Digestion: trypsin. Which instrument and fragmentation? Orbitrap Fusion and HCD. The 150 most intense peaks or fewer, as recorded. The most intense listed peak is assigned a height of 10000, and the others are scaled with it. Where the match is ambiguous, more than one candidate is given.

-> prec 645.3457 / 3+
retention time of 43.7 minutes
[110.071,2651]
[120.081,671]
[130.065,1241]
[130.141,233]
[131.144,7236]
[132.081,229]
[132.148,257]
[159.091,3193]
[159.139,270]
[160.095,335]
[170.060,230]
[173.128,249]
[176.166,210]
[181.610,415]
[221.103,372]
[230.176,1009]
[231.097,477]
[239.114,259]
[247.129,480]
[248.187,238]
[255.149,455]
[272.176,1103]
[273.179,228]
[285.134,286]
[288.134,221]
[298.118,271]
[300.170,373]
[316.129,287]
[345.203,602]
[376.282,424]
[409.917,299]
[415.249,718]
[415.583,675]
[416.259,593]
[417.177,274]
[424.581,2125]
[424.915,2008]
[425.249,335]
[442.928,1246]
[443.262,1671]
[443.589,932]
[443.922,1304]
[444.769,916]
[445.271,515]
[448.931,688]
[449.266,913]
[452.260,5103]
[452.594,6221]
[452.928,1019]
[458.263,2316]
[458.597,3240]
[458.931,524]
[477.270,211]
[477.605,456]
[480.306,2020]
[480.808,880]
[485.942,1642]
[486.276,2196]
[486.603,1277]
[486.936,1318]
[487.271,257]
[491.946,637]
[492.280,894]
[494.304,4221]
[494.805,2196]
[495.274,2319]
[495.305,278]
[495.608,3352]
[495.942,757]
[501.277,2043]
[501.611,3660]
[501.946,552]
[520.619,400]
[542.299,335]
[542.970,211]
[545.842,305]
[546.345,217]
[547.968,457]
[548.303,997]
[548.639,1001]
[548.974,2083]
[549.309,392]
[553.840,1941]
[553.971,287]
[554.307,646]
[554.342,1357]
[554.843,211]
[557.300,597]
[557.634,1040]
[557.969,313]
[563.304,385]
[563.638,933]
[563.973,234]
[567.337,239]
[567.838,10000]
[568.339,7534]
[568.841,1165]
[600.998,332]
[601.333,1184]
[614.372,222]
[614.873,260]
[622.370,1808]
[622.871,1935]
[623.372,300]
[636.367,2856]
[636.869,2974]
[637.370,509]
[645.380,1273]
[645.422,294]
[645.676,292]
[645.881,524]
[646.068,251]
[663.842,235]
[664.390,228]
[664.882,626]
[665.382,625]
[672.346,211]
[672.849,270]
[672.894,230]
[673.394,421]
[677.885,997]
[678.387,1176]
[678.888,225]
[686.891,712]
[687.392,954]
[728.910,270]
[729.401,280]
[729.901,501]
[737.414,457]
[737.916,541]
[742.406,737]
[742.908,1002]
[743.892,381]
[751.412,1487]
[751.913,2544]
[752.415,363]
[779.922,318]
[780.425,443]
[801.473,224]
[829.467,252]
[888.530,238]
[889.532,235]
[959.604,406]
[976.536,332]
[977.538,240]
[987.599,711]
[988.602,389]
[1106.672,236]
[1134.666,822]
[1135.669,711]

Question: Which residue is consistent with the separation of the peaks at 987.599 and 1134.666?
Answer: Gap of 147.067 observed, consistent with residue mass 147.068 for phenylalanine (F).

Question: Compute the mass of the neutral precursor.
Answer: 1933.015 Da [(m/z − 1.00728) × 3].

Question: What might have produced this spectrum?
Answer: (+229.16)-DK(+229.16)EGVFHTEWLD
ID confidence: 99%

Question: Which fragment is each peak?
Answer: b6^2+ = 567.838, b6^2+ M+1 = 568.339, reporter = 131.144, b5^2+ = 494.304, imm(W) = 159.091, b7^2+ M+1 = 636.869, b7^2+ = 636.367, imm(H) = 110.071, b9^2+ M+1 = 751.913, b5^2+ M+1 = 494.805, b9^2+ = 751.412, b8-17^2+ = 678.387, b6^2+ M+2 = 568.841, b9-17^2+ = 742.908, b8-18^2+ = 677.885, b8^2+ M+1 = 687.392, b4^2+ = 444.769, b6 = 1134.666, b9-18^2+ = 742.406, b8^2+ = 686.891, b5 = 987.599, b6 M+1 = 1135.669, imm(F) = 120.081, b1 = 345.203, b3^2+ = 416.259, b4^2+ M+1 = 445.271, b7^2+ M+2 = 637.370, y2 = 247.129, a5 = 959.604, b5 M+1 = 988.602, b9^2+ M+2 = 752.415, imm(W) M+1 = 160.095, b5^2+ M+2 = 495.305, reporter M+1 = 132.148, b4 = 888.530, a6 = 1106.672, b4 M+1 = 889.532, reporter = 130.141, b8-17^2+ M+1 = 678.888

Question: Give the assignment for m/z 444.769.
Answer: m/z 444.769: b4^2+, the first 4 residues (DKEG), charge 2+.

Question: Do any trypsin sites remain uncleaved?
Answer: The number of missed sites is 1: after K2.

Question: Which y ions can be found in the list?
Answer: y2.

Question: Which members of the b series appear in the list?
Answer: b1, b3, b4, b5, b6, b7, b8 and b9.